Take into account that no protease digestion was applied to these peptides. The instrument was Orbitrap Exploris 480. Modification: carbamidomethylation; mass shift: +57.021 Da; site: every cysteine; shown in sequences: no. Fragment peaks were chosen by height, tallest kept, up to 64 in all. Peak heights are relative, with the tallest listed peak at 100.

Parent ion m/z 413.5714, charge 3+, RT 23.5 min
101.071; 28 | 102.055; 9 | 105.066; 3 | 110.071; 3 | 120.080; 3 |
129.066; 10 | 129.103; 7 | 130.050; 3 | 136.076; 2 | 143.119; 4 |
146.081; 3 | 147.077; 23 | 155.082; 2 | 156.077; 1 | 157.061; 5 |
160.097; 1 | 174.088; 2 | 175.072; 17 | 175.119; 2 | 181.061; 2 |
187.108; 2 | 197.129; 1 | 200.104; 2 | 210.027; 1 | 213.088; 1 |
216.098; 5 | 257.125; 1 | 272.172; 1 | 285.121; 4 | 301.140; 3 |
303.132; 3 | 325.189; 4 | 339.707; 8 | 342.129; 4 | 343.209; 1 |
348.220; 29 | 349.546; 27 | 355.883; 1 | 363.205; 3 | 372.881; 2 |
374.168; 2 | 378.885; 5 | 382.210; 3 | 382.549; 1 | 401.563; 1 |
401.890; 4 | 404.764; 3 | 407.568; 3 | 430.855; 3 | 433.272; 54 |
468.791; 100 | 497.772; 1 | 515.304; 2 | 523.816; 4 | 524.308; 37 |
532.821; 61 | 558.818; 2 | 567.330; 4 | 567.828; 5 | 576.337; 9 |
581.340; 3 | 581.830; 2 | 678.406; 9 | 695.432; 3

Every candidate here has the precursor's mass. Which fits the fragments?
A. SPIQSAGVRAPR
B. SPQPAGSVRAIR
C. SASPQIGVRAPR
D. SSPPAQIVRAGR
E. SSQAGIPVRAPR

The peptide is SSQAGIPVRAPR (E). For the b and y ions, the match counts are 4 for A, 2 for B, 4 for C, 4 for D and 13 for E.

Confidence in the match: very high
Identified fragments: 175.12 [y1], 272.17 [y2], 343.21 [y3], 695.43 [y6], 348.22 [y6 2+], 404.76 [y7 2+], 433.27 [y8 2+], 468.79 [y9 2+], 532.82 [y10 2+], 576.34 [y11 2+], 175.07 [b2], 303.13 [b3], 374.17 [b4], 678.41 [y6-NH3], 339.71 [y6-NH3 2+], 524.31 [y10-NH3 2+], 567.33 [y11-H2O 2+], 567.83 [y11-NH3 2+], 157.06 [b2-H2O], 285.12 [b3-H2O], 147.08 [a2], 407.57 [p-H2O 3+], 129.07 [int AG], 197.13 [int PV], 200.10 [int QA], 216.10 [int SQ], 257.13 [int QAG], 101.07 [imm. Q]